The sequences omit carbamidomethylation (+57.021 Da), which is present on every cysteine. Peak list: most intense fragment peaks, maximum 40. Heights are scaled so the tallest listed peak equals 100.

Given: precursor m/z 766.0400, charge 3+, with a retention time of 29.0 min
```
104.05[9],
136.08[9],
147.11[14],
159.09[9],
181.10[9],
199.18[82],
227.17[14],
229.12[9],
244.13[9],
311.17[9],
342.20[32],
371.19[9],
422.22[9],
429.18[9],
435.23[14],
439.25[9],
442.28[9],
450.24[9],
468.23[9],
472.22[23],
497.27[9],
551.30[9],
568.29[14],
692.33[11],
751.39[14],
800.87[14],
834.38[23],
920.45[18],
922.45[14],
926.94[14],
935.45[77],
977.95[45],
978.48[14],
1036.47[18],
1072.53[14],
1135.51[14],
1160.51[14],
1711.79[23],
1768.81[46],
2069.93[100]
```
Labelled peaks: y(4) 551.30 | y(8) 935.45 | y(8)^2+ 468.23 | y(9) 1072.53 | y(14) 1711.79 | y(15) 1768.81 | y(16)^2+ 977.95 | y(17) 2069.93 | b(2) 227.17 | b(3) 342.20 | a(2) 199.18 | int. ID 229.12 | int. IDWG 472.22 | imm(Y) 136.08 | imm(W) 159.09
ID: LIDWGLAEYYHPGTEYNVR (0.90)
Chemical formula: C107H150N26O31; Monoisotopic mass: 2295.0960 Da; Share of listed intensity explained: 62%; Neutral mass: 2295.098 Da

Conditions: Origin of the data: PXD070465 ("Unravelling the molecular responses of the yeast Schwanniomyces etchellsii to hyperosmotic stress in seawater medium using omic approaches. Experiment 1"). Sample conditions: organism: Schwanniomyces etchellsii; strain: CECT 11406; material: yeast cells. Protease: trypsin. Which instrument? TripleTOF 6600+.